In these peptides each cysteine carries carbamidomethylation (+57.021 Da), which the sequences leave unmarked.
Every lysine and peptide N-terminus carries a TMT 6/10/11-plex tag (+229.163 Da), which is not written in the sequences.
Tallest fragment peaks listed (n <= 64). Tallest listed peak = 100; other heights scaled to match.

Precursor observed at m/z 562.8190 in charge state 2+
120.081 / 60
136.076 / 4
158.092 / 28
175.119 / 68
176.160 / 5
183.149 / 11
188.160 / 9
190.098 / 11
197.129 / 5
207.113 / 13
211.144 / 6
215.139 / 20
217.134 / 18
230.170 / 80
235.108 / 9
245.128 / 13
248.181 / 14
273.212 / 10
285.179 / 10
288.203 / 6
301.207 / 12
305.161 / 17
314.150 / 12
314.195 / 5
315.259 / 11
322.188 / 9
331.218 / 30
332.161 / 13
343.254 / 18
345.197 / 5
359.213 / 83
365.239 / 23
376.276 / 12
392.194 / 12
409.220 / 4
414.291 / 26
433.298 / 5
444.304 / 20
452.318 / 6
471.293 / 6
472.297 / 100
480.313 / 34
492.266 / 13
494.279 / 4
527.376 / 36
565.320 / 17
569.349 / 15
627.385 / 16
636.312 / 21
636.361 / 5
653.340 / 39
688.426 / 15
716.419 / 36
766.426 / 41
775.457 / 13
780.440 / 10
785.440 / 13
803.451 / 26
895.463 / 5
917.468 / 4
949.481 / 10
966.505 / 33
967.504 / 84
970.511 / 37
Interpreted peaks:
175.119 y1
322.188 y2
409.220 y3
653.340 y5
766.426 y6
359.213 b1
472.297 b2
569.349 b3
716.419 b4
803.451 b5
158.092 y1-17
305.161 y2-17
392.194 y3-17
636.312 y5-17
785.440 b5-18
331.218 a1
444.304 a2
688.426 a4
775.457 a5
183.149 LP-28 internal
207.113 FS-28 internal
211.144 LP internal
217.134 PF-28 internal
235.108 FS internal
245.128 PF internal
314.150 PFS-18 internal
332.161 PFS internal
120.081 imm F
230.170 cleaved tag
Proposed peptide: ELPFSFR
Certainty: 99%
Alternative assignments: none in contention
Share of listed intensity explained: 61% | Bonds covered: 6 of 6 | Protein match: Gasdermin-B (GSDMB, Q8TAX9) | Location: 141-147 | Taxon: Homo sapiens

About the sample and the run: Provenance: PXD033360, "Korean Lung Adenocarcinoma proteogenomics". Taxon: Homo sapiens. Sample details: material: lung tissue; clinical group: never-smoker lung adenocarcinoma without EGFR or ALK alteration; extract: tryptic peptides, high-pH reversed-phase fraction, global proteome; fraction: 11. Protease: trypsin. The instrument was Q Exactive, and the fragmentation method was HCD.